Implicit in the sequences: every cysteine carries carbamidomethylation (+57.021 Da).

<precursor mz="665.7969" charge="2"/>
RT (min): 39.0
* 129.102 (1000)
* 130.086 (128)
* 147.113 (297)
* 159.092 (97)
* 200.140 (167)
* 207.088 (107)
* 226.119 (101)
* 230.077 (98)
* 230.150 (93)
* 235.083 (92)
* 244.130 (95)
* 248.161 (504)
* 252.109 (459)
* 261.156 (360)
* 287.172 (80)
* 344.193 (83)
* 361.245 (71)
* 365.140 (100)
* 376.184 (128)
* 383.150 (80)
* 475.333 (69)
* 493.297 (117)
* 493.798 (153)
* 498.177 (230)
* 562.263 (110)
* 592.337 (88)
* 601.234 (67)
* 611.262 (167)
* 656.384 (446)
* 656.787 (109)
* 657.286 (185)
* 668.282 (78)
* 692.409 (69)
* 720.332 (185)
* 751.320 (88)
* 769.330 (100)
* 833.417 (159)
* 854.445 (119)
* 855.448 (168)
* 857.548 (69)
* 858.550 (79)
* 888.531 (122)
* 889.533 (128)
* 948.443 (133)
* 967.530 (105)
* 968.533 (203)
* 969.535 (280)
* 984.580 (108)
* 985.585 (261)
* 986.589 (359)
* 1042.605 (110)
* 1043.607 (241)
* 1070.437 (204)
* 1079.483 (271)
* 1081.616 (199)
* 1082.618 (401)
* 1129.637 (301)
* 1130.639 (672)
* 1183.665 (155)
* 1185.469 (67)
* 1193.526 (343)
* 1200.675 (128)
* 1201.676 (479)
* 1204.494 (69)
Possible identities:
- HNMDIGTWDNK	confident, 99%
Modified residues: none
Mass error: +1.5 ppm
Share of listed intensity explained: 42%
Cleavages seen: 10 of 10
Precursor neutral mass: 1329.579 Da
Matched peaks: y1-H2O 129.102 | y1-NH3 130.086 | y1 147.113 | Imm-W 159.092 | b2-NH3 235.083 | y2-NH3 244.130 | b2 252.109 | y2 261.156 | b3-H2O 365.140 | y3 376.184 | b3 383.150 | b4 498.177 | y4 562.263 | b5 611.262 | prec-H2O 2+ 656.787 | prec-NH3 2+ 657.286 | b6 668.282 | y6 720.332 | b7-H2O 751.320 | b7 769.330 | y7 833.417 | y8 948.443 | b9 1070.437 | y9 1079.483 | y10 1193.526

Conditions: The material is from Cricetulus griseus. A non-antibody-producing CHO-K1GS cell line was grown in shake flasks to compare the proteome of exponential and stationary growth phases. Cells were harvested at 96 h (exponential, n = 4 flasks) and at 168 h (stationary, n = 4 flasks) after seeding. The sample: strain: CHO-K1GS (non-antibody producing); material: cell pellet; medium: CD FortiCHO with 4 mM L-glutamine; treatment: cycloheximide before harvest; dose: 100 µg/ml for 5 min; time: 96 h (exponential phase). The digestion used trypsin. The peptide ions were fragmented by HCD; the mass spectrometer was Orbitrap Eclipse.